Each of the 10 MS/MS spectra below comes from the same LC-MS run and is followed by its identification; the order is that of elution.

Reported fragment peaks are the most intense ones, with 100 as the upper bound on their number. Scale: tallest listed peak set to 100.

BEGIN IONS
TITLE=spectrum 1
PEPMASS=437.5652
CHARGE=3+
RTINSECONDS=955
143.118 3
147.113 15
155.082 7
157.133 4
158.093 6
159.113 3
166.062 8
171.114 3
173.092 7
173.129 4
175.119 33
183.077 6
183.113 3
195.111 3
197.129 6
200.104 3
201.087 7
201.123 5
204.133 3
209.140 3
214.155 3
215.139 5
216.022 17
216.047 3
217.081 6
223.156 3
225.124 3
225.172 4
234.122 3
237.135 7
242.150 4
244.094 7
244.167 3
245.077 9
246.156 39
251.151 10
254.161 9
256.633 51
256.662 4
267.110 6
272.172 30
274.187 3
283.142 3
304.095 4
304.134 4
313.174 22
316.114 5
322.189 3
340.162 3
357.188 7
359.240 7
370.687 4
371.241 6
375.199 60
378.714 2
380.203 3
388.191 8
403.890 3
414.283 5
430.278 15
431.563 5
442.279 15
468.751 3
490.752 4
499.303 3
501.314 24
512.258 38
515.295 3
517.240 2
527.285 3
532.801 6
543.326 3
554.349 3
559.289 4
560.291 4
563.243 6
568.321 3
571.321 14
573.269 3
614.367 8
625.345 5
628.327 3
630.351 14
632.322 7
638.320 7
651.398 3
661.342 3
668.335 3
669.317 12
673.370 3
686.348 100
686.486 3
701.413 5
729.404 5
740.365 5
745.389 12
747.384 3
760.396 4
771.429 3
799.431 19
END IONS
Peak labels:
  175.119 y1
  246.156 y2
  375.199 y3
  512.258 y4
  256.633 y4^2+
  625.345 y5
  313.174 y5^2+
  740.365 y6
  370.687 y6^2+
  371.241 b3
  442.279 b4
  571.321 b5
  686.348 b6
  799.431 b7
  468.751 b8^2+
  158.093 y1-17
  357.188 y3-18
  668.335 b6-18
  669.317 b6-17
  414.283 a4
  543.326 a5
  431.563 parent-18^3+
  155.082 internal TA-18
  173.092 internal TA
  183.077 internal AE-18
  197.129 internal LT-18
  201.087 internal AE
  215.139 internal LT
  217.081 internal ED-28
  223.156 internal LH-28
  245.077 internal ED
  251.151 internal LH
  267.110 internal HE
  316.114 internal AED
First choice: RLTAEDLHEAR [very high]
Theoretical neutral mass: 1309.6739 Da | Bond coverage: 8 of 10 | Organism: Bos taurus | Order taken from the database: R1-T3

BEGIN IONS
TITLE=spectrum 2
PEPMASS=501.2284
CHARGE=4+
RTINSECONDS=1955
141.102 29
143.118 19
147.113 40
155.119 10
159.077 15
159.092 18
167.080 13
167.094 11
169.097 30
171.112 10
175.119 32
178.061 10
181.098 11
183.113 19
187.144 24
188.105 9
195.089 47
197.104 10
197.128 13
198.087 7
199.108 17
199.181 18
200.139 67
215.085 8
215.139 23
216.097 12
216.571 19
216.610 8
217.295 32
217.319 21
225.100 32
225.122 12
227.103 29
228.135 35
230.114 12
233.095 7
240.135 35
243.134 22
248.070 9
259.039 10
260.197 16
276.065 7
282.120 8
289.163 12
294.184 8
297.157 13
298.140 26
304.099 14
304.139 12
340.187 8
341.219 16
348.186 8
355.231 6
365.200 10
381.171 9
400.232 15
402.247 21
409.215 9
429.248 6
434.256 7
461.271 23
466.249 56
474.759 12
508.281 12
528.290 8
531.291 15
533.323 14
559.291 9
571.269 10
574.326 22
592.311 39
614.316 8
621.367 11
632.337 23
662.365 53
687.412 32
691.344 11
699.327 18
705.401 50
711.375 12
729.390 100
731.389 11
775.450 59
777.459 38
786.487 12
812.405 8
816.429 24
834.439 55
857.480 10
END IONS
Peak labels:
  175.119 y1
  289.163 y2
  402.247 y3
  531.291 y4
  632.337 y5
  729.390 y6
  365.200 y6^2+
  857.480 y7
  429.248 y7^2+
  559.291 y9^2+
  276.065 b2
  711.375 y6-18
  248.070 a2
  159.092 imm W
First choice: DC[Carbamidomethyl]GHWTQMEKPTELNR [very high]
Theoretical neutral mass: 2000.8833 Da | Bond coverage: 9 of 15 | Organism: Bos taurus | Order taken from the database: D1-C2, G3-Q7, M8-E9
Probably co-isolated: APEIMLNSK [z=2] - y1 147.113, b2 169.097, b3 298.140, y3 348.186, y4 461.271, y5 592.311, y6 705.401, y7 834.439

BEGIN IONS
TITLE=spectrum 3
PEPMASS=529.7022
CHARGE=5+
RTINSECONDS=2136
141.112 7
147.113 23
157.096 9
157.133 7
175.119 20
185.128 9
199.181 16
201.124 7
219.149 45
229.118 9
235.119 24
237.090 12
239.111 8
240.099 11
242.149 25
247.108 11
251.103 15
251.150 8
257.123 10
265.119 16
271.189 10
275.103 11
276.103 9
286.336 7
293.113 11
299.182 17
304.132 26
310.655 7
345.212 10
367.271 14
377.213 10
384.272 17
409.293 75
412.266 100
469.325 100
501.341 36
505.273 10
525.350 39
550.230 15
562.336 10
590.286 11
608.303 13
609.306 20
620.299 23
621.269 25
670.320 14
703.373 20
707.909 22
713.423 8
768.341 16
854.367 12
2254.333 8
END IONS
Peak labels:
  175.119 y1
  377.213 y3
  562.336 y10^2+
  707.909 y13^2+
  299.182 b3
  412.266 b4
  525.350 b5
  271.189 a3
  384.272 a4
First choice: RAALLQQQPHSPPPPLRPSPVTTR [high]
Theoretical neutral mass: 2643.4721 Da | Bond coverage: 7 of 23 | Organism: Bos taurus | Order taken from the database: R1-A3, Q6-S11, P15-V21

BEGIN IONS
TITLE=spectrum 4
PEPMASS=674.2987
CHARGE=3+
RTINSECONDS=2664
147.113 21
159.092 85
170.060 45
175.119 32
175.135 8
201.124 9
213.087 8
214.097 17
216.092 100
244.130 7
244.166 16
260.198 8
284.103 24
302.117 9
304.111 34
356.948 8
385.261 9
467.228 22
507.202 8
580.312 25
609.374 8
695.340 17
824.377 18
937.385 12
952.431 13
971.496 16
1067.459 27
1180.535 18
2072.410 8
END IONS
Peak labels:
  175.119 y1
  467.228 y3
  580.312 y4
  695.340 y5
  824.377 y6
  952.431 y7
  1067.459 y8
  1180.535 y9
  284.103 b2-17
  937.385 b8-17
  159.092 imm W
First choice: WNGNTHMIDQEDLYER [very high]
Theoretical neutral mass: 2019.8745 Da | Bond coverage: 8 of 15 | Organism: Bos taurus | Order taken from the database: W1-M7, Y14-E15

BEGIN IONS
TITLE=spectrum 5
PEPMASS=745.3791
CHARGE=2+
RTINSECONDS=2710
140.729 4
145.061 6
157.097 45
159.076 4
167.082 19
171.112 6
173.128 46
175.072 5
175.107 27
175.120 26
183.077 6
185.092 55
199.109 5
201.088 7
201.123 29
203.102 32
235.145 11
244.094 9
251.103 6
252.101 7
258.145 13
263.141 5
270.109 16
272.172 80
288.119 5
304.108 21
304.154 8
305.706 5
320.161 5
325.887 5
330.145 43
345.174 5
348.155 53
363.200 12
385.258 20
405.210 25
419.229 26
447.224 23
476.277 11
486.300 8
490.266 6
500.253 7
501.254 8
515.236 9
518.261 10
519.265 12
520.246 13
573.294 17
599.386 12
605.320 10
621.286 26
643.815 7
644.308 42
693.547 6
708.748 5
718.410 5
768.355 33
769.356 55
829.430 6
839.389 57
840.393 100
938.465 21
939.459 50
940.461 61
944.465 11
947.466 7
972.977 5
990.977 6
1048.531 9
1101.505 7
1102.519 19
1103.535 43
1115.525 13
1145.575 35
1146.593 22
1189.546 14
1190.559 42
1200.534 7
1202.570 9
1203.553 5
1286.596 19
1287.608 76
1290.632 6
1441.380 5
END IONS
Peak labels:
  175.120 y1
  363.200 y3
  476.277 y4
  605.320 y5
  718.410 y6
  947.466 y8
  1048.531 y9
  1145.575 y10
  573.294 y10^2+
  201.123 b2
  258.145 b3
  345.174 b4
  173.128 a2
First choice: SLGSPTDNLELSTR [high]
Theoretical neutral mass: 1488.7420 Da | Bond coverage: 10 of 13 | Organism: Bos taurus | Order taken from the database: S1-L2, D7-N8, S12-T13

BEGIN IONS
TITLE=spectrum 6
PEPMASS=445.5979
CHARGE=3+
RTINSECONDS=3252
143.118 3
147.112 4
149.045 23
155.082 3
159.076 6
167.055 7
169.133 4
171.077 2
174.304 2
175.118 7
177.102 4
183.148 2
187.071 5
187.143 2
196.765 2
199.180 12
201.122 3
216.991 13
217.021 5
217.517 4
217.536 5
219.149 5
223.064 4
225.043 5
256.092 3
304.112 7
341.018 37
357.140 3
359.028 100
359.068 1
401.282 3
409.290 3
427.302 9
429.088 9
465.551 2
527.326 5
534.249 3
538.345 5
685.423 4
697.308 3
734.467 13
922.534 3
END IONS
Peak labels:
  175.118 y1
  401.282 y3
  538.345 y4
  734.467 y6
  922.534 y8
  199.180 a2
First choice: LLDASTPVHILR [high]
Theoretical neutral mass: 1333.7718 Da | Bond coverage: 5 of 11 | Order taken from the database: L1-A4, S5-T6, P7-V8

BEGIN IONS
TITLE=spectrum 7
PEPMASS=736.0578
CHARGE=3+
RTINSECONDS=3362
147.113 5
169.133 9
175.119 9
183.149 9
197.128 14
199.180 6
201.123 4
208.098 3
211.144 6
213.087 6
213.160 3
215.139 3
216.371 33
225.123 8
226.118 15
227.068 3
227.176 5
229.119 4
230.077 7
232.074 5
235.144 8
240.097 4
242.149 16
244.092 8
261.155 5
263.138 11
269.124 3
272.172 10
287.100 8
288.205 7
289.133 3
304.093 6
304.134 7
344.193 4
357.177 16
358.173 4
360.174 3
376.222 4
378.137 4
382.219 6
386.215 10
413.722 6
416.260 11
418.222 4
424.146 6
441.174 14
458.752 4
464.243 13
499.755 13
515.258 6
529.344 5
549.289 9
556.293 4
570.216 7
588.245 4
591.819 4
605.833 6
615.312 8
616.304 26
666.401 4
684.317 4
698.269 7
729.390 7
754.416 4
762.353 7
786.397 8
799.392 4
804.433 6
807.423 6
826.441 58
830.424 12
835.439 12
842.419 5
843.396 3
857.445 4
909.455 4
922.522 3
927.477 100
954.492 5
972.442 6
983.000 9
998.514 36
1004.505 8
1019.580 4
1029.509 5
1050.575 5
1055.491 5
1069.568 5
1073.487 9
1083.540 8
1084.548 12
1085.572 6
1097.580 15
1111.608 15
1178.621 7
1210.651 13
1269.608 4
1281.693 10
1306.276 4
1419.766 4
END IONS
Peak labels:
  175.119 y1
  288.205 y2
  416.260 y3
  529.344 y4
  666.401 y5
  922.522 y7
  1050.575 y8
  1178.621 y9
  1419.766 y11
  804.433 y13^2+
  983.000 y16^2+
  242.149 b2
  357.177 b3
  225.123 b2-17
First choice: IQDLETSLQQQQQHLQLR [high]
Theoretical neutral mass: 2205.1502 Da | Bond coverage: 12 of 17 | Organism: Bos taurus | Order taken from the database: I1-Q2, L4-E5, T6-S7, L8-Q9

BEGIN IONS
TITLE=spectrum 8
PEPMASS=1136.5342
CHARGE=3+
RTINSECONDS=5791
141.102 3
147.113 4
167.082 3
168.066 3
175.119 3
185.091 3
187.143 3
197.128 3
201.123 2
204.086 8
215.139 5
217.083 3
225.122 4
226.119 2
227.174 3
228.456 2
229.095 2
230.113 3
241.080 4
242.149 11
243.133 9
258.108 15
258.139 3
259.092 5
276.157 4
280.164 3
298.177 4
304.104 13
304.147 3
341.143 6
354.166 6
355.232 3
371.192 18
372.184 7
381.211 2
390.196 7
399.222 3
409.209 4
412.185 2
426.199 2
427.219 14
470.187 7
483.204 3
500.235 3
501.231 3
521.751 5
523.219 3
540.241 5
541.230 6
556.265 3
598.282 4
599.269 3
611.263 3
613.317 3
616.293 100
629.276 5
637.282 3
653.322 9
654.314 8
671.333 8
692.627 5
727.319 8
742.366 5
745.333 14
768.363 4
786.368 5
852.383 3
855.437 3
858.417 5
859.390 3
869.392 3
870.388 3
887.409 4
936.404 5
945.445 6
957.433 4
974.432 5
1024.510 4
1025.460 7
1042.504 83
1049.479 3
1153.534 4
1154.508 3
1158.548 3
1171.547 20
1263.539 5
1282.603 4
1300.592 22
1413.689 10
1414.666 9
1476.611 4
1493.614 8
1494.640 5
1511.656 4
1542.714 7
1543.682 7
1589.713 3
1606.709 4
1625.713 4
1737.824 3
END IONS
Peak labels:
  147.113 y1
  276.157 y2
  390.196 y3
  616.293 y5
  745.333 y6
  858.417 y7
  945.445 y8
  1042.504 y9
  521.751 y9^2+
  1171.547 y10
  1300.592 y11
  1413.689 y12
  1542.714 y13
  217.083 b2
  671.333 b6
  786.368 b7
  887.409 b8
  974.432 b9
  1263.539 b12
  1511.656 b14
  1737.824 b16
  372.184 y3-18
  501.231 y4-18
  598.282 y5-18
  599.269 y5-17
  727.319 y6-18
  1024.510 y9-18
  1025.460 y9-17
  1153.534 y10-18
  1154.508 y10-17
  1282.603 y11-18
  426.199 b4-18
  540.241 b5-18
  541.230 b5-17
  653.322 b6-18
  654.314 b6-17
  768.363 b7-18
  869.392 b8-18
  870.388 b8-17
  957.433 b9-17
  1493.614 b14-18
  1494.640 b14-17
  1606.709 b15-18
  167.082 internal PS-18
  185.091 internal PS
  187.143 internal TI-28
  197.128 internal TI-18
  201.123 internal SI
  215.139 internal TI
  225.122 internal EI-18
  227.174 internal IL
  229.095 internal NN
  230.113 internal QE-28
  241.080 internal EE-18
  242.149 internal LQ
  243.133 internal EI
  258.108 internal QE
  259.092 internal EE
  280.164 internal PSL-18
  298.177 internal PSL
  341.143 internal PEN
  355.232 internal ILQ
  371.192 internal LQE
  427.219 internal EPSL
  470.187 internal EPEN
  500.235 internal QEIE
First choice: ESINNLDTSSSDFTILQEIEEPSLEPENEK [very high]
Theoretical neutral mass: 3406.5787 Da | Bond coverage: 20 of 29 | Organism: Bos taurus | Order taken from the database: E1-S2, I3-L6, S10-D12, F13-T14, P26-E27

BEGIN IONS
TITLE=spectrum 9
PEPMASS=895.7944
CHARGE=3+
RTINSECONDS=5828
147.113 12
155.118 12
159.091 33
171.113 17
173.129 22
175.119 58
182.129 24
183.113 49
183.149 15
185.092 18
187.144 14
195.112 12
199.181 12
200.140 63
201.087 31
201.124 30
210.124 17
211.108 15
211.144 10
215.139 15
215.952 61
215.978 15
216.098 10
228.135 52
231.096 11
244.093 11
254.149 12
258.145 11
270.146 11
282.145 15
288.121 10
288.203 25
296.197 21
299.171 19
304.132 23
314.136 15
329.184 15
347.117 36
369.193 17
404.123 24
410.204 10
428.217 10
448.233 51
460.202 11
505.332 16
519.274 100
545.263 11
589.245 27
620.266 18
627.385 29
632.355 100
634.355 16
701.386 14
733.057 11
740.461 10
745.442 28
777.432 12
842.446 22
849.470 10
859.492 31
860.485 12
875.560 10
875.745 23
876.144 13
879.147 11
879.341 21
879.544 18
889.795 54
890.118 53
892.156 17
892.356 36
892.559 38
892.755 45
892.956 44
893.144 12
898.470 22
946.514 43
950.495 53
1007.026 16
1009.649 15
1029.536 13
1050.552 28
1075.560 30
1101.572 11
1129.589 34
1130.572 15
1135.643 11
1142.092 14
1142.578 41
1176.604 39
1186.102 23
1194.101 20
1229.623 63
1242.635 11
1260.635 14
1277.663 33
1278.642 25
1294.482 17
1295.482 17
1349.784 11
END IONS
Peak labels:
  175.119 y1
  740.461 y6
  1009.649 y8
  505.332 y8^2+
  842.446 y13^2+
  950.495 y15^2+
  1007.026 y16^2+
  1050.552 y17^2+
  1129.589 y19^2+
  1194.101 y20^2+
  1229.623 y21^2+
  228.135 b2
  299.171 b3
  428.217 b4
  879.544 y7-17
  898.470 y14-17^2+
  210.124 b2-18
  211.108 b2-17
  282.145 b3-17
  410.204 b4-18
  200.140 a2
  889.795 parent-18^3+
  890.118 parent-17^3+
  288.121 internal EGT
  159.091 imm W
First choice: QVAEGTSISEMWQNDLRPLLIER [high]
Theoretical neutral mass: 2684.3592 Da | Bond coverage: 10 of 22 | Organism: Bos taurus | Order taken from the database: Q1-V2, G5-T6, S9-E10, M11-D15, L16-R17, P18-E22

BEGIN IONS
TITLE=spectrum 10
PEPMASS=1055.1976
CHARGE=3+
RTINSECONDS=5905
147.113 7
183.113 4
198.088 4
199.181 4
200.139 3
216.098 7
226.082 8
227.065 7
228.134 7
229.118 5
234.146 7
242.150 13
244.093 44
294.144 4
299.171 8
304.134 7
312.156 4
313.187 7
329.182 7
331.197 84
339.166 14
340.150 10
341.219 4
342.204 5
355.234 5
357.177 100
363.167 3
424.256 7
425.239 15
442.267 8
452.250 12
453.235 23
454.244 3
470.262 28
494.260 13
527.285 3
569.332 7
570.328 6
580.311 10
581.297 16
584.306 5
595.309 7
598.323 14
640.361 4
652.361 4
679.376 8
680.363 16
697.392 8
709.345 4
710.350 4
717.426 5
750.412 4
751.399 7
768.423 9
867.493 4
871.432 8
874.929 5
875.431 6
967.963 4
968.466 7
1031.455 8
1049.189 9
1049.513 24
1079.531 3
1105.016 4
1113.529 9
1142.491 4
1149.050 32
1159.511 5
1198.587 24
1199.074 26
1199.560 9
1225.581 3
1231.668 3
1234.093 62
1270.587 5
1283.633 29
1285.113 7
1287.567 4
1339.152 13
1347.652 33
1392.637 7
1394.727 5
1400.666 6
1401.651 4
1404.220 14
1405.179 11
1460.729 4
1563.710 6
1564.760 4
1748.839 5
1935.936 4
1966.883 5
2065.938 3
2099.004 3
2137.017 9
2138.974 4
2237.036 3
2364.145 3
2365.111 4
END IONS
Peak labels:
  147.113 y1
  234.146 y2
  331.197 y3
  494.260 y4
  595.309 y5
  709.345 y6
  1392.637 y11
  1748.839 y14
  874.929 y14^2+
  967.963 y16^2+
  1049.513 y17^2+
  1113.529 y18^2+
  1149.050 y19^2+
  1198.587 y20^2+
  1234.093 y21^2+
  1283.633 y22^2+
  1347.652 y23^2+
  1404.220 y24^2+
  1460.729 y25^2+
  244.093 b2
  357.177 b3
  470.262 b4
  598.323 b5
  697.392 b6
  768.423 b7
  867.493 b8
  313.187 y3-18
  1105.016 y18-17^2+
  1225.581 y21-17^2+
  1339.152 y23-17^2+
  226.082 b2-18
  227.065 b2-17
  339.166 b3-18
  340.150 b3-17
  452.250 b4-18
  453.235 b4-17
  580.311 b5-18
  581.297 b5-17
  679.376 b6-18
  680.363 b6-17
  750.412 b7-18
  751.399 b7-17
  216.098 a2
  329.182 a3
  442.267 a4
  570.328 a5
  1049.189 parent-18^3+
  200.139 internal QV-28
  228.134 internal QV
  229.118 internal DL
  242.150 internal IQ
  299.171 internal QVA
  341.219 internal IQV
  342.204 internal DLI
  355.234 internal LIQ
  363.167 internal AQY
  875.431 y14^2+ isotope
  968.466 y16^2+ isotope
First choice: QDLIQVAVAQYADTVRPEFYFNTYPSK [very high]
Theoretical neutral mass: 3162.5662 Da | Bond coverage: 18 of 26 | Organism: Bos taurus | Order taken from the database: Q1-D2, A12-D13, T14-R16, P17-F21

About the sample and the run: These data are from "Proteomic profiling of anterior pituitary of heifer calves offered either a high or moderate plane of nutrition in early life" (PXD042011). The sample material stems from Bos taurus. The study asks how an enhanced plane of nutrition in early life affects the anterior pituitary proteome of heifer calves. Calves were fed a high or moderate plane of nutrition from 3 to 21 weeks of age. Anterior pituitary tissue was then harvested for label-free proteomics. The sample: material: anterior pituitary; time: 21 weeks of age. Digestion of the proteins employed trypsin. These are HCD spectra acquired on Q Exactive HF.